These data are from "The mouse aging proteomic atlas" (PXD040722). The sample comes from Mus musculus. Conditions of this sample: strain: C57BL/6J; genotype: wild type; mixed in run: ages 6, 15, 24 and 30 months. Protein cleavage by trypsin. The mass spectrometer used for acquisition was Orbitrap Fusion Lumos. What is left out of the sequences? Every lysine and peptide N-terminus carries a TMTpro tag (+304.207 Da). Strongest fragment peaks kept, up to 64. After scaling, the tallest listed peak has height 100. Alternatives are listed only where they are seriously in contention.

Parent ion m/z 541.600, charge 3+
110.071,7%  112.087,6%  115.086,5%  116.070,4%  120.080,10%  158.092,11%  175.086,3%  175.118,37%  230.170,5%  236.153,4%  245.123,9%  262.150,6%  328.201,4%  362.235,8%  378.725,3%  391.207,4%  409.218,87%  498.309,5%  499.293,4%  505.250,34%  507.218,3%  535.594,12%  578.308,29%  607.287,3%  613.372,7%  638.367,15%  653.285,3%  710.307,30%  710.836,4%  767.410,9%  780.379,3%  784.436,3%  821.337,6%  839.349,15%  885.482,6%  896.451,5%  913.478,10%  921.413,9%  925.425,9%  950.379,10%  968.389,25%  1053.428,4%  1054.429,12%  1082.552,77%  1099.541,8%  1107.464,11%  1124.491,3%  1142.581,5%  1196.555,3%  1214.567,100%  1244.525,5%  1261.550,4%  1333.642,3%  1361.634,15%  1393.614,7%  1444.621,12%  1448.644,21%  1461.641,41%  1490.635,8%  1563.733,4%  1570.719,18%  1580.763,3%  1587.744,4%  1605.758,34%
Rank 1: GHREEGEDFSR, 0.99
Modifications: only the fixed ones; Bond coverage: 10 of 10; Protein: Histidine rich calcium binding protein (Hrc, G5E8J6); Protein positions: 72-82; Species: Mus musculus
Peak labels: 175.118 (y(1)), 262.150 (y(2)), 409.218 (y(3)), 653.285 (y(5)), 710.307 (y(6)), 839.349 (y(7)), 968.389 (y(8)), 1124.491 (y(9)), 1261.550 (y(10)), 362.235 (b(1)), 499.293 (b(2)), 328.201 (b(3)^2+), 784.436 (b(4)), 913.478 (b(5)), 1099.541 (b(7)), 1214.567 (b(8)), 1361.634 (b(9)), 158.092 (y(1)-NH3), 245.123 (y(2)-NH3), 391.207 (y(3)-H2O), 507.218 (y(4)-NH3), 821.337 (y(7)-H2O), 950.379 (y(8)-H2O), 1107.464 (y(9)-NH3), 1244.525 (y(10)-NH3), 638.367 (b(3)-NH3), 767.410 (b(4)-NH3), 896.451 (b(5)-NH3), 1196.555 (b(8)-H2O), 885.482 (a(5)), 1333.642 (a(9)), 535.594 (p-H2O^3+), 110.071 (imm(H)), 112.087 (imm(R-NH3)), 120.080 (imm(F))